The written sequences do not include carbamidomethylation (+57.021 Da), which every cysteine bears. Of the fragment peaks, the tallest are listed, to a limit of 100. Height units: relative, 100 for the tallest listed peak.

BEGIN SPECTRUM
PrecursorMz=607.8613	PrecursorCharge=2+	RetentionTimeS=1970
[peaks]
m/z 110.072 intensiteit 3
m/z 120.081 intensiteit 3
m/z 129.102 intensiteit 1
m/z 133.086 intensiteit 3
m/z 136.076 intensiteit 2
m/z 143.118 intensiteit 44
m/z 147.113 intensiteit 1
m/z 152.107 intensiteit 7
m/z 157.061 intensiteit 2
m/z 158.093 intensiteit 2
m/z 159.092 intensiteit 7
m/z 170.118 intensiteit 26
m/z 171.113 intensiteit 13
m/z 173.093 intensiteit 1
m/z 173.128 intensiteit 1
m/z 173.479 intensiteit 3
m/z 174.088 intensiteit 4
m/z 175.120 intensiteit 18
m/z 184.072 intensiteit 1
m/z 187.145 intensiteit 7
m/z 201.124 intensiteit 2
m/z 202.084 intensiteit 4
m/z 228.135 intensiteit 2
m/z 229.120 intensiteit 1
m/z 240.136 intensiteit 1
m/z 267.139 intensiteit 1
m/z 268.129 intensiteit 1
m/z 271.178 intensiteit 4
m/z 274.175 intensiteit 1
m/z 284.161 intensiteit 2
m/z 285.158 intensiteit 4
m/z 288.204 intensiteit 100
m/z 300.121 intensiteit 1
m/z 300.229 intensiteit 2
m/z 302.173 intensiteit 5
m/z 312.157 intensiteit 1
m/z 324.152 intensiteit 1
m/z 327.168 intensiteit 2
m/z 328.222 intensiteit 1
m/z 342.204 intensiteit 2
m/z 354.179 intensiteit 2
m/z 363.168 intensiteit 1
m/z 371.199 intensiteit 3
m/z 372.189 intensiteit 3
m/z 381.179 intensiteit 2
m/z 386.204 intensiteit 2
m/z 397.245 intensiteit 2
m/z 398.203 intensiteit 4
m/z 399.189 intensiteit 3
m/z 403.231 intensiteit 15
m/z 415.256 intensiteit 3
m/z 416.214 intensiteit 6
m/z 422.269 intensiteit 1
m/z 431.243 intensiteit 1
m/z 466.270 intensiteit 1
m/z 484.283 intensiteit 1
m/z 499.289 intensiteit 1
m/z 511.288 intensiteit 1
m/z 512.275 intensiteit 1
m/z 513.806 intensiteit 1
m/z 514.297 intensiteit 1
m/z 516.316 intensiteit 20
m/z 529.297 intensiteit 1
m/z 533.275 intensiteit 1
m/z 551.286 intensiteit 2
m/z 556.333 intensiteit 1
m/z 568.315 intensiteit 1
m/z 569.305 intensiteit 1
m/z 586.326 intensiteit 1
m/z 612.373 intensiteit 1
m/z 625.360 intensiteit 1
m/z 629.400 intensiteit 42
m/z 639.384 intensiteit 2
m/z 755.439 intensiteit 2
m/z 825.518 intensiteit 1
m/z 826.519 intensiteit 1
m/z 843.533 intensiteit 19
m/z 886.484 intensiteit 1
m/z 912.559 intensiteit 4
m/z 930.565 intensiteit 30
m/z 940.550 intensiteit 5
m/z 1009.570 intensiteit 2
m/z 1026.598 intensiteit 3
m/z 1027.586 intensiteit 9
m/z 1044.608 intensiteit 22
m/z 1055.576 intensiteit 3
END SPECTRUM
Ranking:
* GLNSK[hydroxyisobutyryl]LLDIR - probable, 90%
Modified residues: hydroxyisobutyrylation on K5
Formula: C53H95N15O17
Calculated mass: 1213.7030 Da
Intensity explained: 79%
Protein match: 26S proteasome non-ATPase regulatory subunit 7 (Psmd7, P26516)
Residues: 200-209
Species: Mus musculus
Neutral mass: 1213.708 Da
Residues whose order the peaks leave open: G1-L2
Peak assignments:
y2: 288.204
a2: 143.118
y5: 629.400
y7: 930.565
y8: 1044.608
y4: 516.316
y6: 843.533
y1: 175.120
y3: 403.231
b2: 171.113
y8-NH3: 1027.586
int(NSK[hydroxyisobutyryl]): 416.214
int(SK[hydroxyisobutyryl]): 302.173
b3: 285.158
int(NS): 202.084
int(NSK[hydroxyisobutyryl]-H2O): 398.203
y7-H2O: 912.559
int(NS-CO): 174.088
y2-NH3: 271.178
int(SK[hydroxyisobutyryl]L): 415.256
b4: 372.189
y8-H2O: 1026.598
y1-NH3: 158.093
int(LN): 228.135
int(SK[hydroxyisobutyryl]-H2O): 284.161
int(K[hydroxyisobutyryl]L-CO): 300.229
int(LLD): 342.204
y3-NH3: 386.204
int(LD-CO): 201.124
b4-H2O: 354.179
int(SK[hydroxyisobutyryl]L-H2O): 397.245
b5-H2O: 568.315
y6^2: 422.269
int(NS-H2O): 184.072
y8-H2O^2: 513.806
y5-NH3: 612.373
b3-NH3: 268.129
y4-NH3: 499.289
int(K[hydroxyisobutyryl]L): 328.222
int(LNSK[hydroxyisobutyryl]): 529.297
int(LD): 229.120
y8-NH3^2: 514.297
int(K[hydroxyisobutyryl]LLD): 556.333
b5: 586.326
y6-H2O: 825.518
int(SK[hydroxyisobutyryl]-CO): 274.175

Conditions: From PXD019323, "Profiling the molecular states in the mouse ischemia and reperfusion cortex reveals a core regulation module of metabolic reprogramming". Sample species: Mus musculus. The protease here was trypsin. Setup: Q Exactive Plus, HCD.